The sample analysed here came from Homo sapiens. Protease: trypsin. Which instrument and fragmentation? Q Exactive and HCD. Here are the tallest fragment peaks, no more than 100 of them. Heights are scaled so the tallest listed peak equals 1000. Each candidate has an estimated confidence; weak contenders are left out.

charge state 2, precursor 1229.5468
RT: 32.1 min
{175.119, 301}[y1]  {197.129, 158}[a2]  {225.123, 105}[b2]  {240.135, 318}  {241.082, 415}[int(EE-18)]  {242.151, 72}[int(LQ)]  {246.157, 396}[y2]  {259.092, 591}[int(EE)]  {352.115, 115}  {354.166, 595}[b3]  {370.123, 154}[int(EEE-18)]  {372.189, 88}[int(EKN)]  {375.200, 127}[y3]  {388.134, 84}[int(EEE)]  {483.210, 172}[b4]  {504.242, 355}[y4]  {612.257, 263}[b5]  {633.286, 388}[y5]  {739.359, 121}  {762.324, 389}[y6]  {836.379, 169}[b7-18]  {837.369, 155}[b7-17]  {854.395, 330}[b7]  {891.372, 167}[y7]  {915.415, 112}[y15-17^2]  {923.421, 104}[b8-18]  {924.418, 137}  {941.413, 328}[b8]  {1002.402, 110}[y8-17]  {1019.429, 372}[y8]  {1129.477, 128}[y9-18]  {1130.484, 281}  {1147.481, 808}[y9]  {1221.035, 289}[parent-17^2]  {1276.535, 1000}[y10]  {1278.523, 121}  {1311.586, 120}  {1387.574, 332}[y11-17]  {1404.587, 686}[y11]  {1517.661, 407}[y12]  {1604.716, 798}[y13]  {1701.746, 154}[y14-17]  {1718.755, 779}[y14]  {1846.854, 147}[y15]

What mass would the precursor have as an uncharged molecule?
2457.079 Da, obtained as 2 × (m/z − 1.00728).

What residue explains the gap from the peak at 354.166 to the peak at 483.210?
Between the peaks lies a gap of 129.044, matching glutamate (E), for which the residue mass is 129.043.

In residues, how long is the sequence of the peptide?
Its length is 20 residues.

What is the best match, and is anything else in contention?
{"[Gln->pyro-Glu]-QLEEEKNSLQEQQEEEEEAR": "99%"}

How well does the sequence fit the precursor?
The m/z calculates to 1229.5462, so the error is +0.5 ppm.

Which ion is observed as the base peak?
The identity of the m/z 1276.535 peak is y10: the last 10 residues (EQQEEEEEAR), charge 1+.

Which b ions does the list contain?
b2, b3, b4, b5, b7 and b8.